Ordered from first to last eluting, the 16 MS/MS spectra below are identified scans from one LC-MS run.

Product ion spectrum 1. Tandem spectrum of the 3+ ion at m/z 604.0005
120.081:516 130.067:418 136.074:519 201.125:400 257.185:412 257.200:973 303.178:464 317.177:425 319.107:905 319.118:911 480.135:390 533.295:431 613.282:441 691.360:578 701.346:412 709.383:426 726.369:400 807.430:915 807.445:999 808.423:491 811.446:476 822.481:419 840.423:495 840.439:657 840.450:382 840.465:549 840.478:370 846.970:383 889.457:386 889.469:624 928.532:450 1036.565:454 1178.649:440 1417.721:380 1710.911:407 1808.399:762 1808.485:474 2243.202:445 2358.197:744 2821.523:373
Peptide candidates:
- VPPRNLMIDIQKDTAV (90%)
Formula: C79H136N22O24S
Error: -1.2 ppm
Fragment matches: {"y5": 533.295, "y14++": 807.445, "b14++": 811.446, "b15++": 846.970, "y8": 889.457, "b9": 1036.565, "y15": 1710.911}

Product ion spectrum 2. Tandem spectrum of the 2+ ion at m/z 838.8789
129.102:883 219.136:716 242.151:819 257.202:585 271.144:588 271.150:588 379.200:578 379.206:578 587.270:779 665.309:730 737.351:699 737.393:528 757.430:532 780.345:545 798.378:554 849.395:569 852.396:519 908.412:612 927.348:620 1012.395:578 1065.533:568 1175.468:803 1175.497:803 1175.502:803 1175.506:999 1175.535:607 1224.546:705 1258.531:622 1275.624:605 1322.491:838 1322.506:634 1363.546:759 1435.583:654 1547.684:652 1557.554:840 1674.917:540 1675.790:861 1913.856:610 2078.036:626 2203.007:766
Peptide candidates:
- IQIM[+15.9949]YGCDVGSDGRF (90%)
Formula: C71H109N19O24S2
Error: +5.9 ppm
Fragment matches: {"b2": 242.151, "y3": 379.206, "y7": 737.351, "y11": 1175.468, "y12": 1322.506, "y13": 1435.583}

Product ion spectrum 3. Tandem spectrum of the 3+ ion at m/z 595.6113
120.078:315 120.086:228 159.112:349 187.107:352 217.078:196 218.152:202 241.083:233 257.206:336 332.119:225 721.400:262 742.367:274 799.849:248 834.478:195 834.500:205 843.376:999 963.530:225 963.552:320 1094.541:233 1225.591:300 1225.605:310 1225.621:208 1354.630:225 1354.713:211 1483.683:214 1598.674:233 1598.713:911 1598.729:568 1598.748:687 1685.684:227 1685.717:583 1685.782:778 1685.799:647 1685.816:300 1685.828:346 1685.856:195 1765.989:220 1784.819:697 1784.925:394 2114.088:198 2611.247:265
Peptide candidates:
- VSDEEMMELREAFAK (99%)
Formula: C75H121N19O27S2
Error: -0.0 ppm
Fragment matches: {"imm(F)": 120.078, "a2": 159.112, "b2": 187.107, "y2": 218.152, "y6": 721.400, "y13++": 799.849, "y7": 834.478, "y14++": 843.376, "y8": 963.530, "y10": 1225.605, "y11": 1354.630, "y12": 1483.683, "y13": 1598.713, "y14": 1685.782, "parent": 1784.819}

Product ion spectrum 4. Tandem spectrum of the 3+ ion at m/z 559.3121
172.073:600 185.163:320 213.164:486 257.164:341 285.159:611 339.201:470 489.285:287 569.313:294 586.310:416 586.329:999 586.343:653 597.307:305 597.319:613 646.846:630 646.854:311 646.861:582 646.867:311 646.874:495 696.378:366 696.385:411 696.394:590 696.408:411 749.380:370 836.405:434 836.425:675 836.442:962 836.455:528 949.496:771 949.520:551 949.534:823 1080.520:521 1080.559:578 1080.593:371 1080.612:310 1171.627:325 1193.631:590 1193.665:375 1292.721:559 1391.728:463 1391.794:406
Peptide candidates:
- GNIVVIMISYPKGRE (99%)
Formula: C75H126N20O21S
Error: +1.0 ppm
Fragment matches: {"b2": 172.073, "a3": 257.164, "b3": 285.159, "y4": 489.285, "y5-NH3": 569.313, "y5": 586.329, "y10++": 597.319, "y11++": 646.854, "y12++": 696.385, "y6": 749.380, "y7": 836.425, "y8": 949.520, "y9": 1080.559, "y10": 1193.631, "y11": 1292.721, "y12": 1391.794}

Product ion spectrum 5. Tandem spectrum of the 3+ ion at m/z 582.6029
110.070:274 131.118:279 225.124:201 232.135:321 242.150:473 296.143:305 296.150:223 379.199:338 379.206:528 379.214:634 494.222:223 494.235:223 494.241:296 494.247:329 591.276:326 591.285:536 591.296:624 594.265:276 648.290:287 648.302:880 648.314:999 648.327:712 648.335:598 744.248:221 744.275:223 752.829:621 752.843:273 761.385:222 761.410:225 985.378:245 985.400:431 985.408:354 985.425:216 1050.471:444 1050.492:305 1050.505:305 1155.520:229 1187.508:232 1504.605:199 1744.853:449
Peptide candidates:
- LQWMHGCELGPDGRF (99%)
Formula: C77H112N22O21S2
Error: +3.1 ppm
Fragment matches: {"imm(H)": 110.070, "b2-NH3": 225.124, "b2": 242.150, "y5++": 296.150, "y3": 379.206, "y4": 494.235, "y5": 591.285, "y11++": 594.265, "y6": 648.314, "y13++": 752.829, "y7": 761.385, "b8": 985.400, "y10": 1050.471, "b10": 1155.520, "y11": 1187.508}

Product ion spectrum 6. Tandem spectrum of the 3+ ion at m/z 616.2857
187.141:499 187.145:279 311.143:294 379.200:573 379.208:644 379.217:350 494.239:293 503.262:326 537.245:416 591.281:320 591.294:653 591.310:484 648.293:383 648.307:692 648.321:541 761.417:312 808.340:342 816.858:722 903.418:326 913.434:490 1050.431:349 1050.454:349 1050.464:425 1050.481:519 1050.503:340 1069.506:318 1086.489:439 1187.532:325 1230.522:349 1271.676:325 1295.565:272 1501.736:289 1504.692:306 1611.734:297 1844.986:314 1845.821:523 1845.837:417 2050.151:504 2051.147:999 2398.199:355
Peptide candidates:
- TLQWMHGCELGPDGRF (90%)
Formula: C81H119N23O23S2
Error: +3.4 ppm
Fragment matches: {"a2": 187.145, "y3": 379.208, "y4": 494.239, "y5": 591.294, "y6": 648.307, "y14-NH3++": 808.340, "y14++": 816.858, "y10": 1050.464, "y11": 1187.532}

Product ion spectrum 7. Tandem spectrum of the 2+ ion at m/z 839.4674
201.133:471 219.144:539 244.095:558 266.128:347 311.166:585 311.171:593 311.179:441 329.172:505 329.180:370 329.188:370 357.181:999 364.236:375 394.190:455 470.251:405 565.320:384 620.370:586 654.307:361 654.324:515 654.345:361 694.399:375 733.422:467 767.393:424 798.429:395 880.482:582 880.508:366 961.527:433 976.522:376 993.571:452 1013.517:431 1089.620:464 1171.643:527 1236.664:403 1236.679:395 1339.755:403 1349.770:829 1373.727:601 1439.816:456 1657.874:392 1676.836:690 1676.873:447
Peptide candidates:
- LSQIDQILIHQQIE (90%)
Formula: C74H124N20O24
Error: +6.3 ppm
Fragment matches: {"b3-H2O": 311.171, "b3": 329.180, "y5": 654.324, "y6": 767.393, "b7": 798.429, "y7": 880.482, "y8-NH3": 976.522, "y8": 993.571, "y10": 1236.664}

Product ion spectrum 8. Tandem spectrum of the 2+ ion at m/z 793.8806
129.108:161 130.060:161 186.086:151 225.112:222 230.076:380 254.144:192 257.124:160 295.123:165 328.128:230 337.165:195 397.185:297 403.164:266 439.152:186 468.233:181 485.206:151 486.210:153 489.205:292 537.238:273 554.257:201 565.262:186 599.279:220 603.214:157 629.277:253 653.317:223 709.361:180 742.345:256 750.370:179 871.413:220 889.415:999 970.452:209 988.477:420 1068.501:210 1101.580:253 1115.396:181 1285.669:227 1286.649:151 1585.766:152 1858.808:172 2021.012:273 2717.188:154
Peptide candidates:
- DNAGQLVFLATEGDH (90%)
Formula: C68H103N19O25
Error: +5.9 ppm
Fragment matches: {"b2": 230.076, "y3": 328.128, "b6": 599.279, "y7": 742.345, "y8-H2O": 871.413, "y8": 889.415, "y9": 988.477, "y10": 1101.580, "y12": 1286.649}

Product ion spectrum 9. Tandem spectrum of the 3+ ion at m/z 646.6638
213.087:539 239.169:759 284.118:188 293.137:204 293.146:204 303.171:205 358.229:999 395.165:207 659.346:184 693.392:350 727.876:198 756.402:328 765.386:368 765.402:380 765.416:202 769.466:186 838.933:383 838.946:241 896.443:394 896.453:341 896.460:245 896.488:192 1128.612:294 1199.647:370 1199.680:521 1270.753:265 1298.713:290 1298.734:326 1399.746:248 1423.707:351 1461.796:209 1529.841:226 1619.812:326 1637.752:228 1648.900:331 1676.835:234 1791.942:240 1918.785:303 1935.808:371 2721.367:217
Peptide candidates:
- APDFSKLARAAAVSSGFDGA (90%)
Formula: C85H132N24O28
Error: +2.7 ppm
Fragment matches: {"b14++": 693.392, "b16-H2O++": 756.402, "b16++": 765.402, "b17++": 838.946, "b18++": 896.453, "b11": 1128.612, "b12": 1199.647, "b13": 1298.713}

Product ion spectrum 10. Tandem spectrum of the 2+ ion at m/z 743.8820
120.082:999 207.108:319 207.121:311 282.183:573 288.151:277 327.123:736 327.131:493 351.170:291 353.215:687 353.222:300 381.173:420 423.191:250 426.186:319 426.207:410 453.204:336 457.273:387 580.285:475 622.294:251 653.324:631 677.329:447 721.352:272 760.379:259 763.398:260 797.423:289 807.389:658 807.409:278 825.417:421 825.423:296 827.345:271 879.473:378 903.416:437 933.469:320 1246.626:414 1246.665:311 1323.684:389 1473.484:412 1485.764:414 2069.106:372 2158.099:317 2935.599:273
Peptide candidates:
- INPDNVATPIAASFG (90%)
Formula: C66H103N17O22
Error: +2.1 ppm
Fragment matches: {"imm(F)": 120.082, "internal PIA": 282.183, "internal NPD": 327.131, "y4": 381.173, "b4-NH3": 423.191, "b6": 653.324, "y8": 763.398, "b8-H2O": 807.409, "b8": 825.417, "b13-H2O": 1246.626}

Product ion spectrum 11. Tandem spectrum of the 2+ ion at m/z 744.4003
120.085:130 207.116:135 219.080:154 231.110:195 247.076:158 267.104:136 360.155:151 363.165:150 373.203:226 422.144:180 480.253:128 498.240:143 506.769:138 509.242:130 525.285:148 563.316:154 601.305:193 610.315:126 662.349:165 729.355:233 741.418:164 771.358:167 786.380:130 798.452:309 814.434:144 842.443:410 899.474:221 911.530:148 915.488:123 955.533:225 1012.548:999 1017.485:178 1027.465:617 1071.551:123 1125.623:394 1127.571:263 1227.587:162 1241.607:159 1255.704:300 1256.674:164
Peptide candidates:
- DVGSNKGAIIGLMVGG (90%)
Formula: C63H110N18O21S
Error: +3.1 ppm
Fragment matches: {"y4": 363.165, "b11++": 506.769, "b12++": 563.316, "b6": 601.305, "b8": 729.355, "b9": 842.443, "b10": 955.533, "b11": 1012.548, "b12": 1125.623, "y14-H2O": 1255.704, "b13": 1256.674}

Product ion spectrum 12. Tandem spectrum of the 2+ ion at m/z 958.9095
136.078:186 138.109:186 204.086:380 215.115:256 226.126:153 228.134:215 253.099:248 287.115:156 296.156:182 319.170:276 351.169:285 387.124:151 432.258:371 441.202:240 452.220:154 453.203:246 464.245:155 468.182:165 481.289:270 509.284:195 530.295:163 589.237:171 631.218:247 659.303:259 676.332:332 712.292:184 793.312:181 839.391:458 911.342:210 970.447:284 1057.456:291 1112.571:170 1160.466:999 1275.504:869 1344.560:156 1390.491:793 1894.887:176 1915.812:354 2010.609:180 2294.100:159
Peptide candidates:
- EGLNLDDCSMYEDISRG (99%)
Formula: C77H121N21O32S2
Error: +6.1 ppm
Fragment matches: {"imm(Y)": 136.078, "y2-NH3": 215.115, "internal LN": 228.134, "y3": 319.170, "y4": 432.258, "y6-NH3": 659.303, "y6": 676.332, "y7": 839.391, "y8": 970.447, "y9": 1057.456, "y10": 1160.466, "y11": 1275.504}

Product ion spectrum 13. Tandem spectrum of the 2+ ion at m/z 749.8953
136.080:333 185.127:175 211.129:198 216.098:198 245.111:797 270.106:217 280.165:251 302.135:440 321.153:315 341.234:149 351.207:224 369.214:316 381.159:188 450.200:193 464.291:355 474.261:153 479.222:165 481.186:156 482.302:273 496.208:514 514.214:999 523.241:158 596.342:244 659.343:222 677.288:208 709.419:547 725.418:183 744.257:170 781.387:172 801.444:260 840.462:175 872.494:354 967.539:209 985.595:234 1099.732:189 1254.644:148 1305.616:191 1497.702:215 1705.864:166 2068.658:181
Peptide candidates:
- IPVTAINLYPDGPE (90%)
Formula: C69H107N15O22
Error: +3.0 ppm
Fragment matches: {"y2": 245.111, "internal PDG": 270.106, "y3": 302.135, "internal PVTA": 369.214, "b5-H2O": 464.291, "b5": 482.302, "y5-H2O": 496.208, "y5": 514.214, "internal PVTAIN": 596.342, "y6": 677.288, "b7": 709.419}

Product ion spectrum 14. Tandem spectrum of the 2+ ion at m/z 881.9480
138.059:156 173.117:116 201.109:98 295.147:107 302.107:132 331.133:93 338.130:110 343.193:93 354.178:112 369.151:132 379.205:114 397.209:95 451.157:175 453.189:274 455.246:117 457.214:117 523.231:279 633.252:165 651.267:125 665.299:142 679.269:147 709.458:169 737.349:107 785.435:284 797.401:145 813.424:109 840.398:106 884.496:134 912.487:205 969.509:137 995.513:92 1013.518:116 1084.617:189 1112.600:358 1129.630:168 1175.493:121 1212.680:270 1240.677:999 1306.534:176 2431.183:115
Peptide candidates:
- DLSRNNLVTVQPEMF (90%)
Formula: C76H123N21O25S
Error: +5.4 ppm
Fragment matches: {"y4": 523.231, "b7": 813.424, "a8": 884.496, "b8": 912.487, "b9-H2O": 995.513, "b9": 1013.518, "a10": 1084.617, "b10": 1112.600, "b11": 1240.677}

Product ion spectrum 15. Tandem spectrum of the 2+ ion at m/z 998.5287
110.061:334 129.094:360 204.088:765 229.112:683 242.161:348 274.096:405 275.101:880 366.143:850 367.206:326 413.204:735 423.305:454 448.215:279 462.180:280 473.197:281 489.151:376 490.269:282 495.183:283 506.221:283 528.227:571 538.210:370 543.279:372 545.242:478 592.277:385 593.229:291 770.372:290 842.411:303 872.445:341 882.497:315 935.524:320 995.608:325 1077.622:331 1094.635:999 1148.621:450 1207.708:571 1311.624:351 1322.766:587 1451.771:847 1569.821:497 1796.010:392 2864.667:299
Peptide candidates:
- LPVIKLNNCVIDEPSIDN (90%)
Formula: C87H146N22O29S
Error: +4.1 ppm
Fragment matches: {"internal PSID": 413.204, "b4": 423.305, "y5-NH3": 528.227, "b10-NH3": 1077.622, "b10": 1094.635, "b11": 1207.708, "b12": 1322.766, "b13": 1451.771}

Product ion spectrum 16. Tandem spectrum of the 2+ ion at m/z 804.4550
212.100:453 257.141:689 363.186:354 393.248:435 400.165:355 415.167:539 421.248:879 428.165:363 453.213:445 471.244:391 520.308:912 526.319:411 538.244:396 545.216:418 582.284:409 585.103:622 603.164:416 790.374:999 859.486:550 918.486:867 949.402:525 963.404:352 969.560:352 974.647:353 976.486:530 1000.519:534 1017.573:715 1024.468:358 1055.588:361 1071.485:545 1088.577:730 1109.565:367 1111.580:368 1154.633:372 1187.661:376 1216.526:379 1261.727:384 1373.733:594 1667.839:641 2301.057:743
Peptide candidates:
- [-17.0265]-QPVLVAVKMLRADAN (90%)
Formula: C71H122N20O20S
Error: +5.6 ppm
Fragment matches: {"a4": 393.248, "b4": 421.248, "b5": 520.308, "y7": 790.374, "y8": 918.486, "y9-NH3": 1000.519, "y10": 1088.577, "y11": 1187.661}

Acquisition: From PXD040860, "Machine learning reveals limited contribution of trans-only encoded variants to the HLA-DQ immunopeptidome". The origin of the sample is Homo sapiens. Conditions of this sample: run type: fraction series; strain: IHW09013; material: HLA-homozygous B lymphoblastoid cells; medium: RPMI with 15% fetal bovine serum and sodium pyruvate; extract: HLA-DQ-bound peptides (SPVL3 antibody affinity eluate); fraction: RP-HPLC fraction 23. The workflow contained no protease digestion step. The measurements were made on TripleTOF 5600.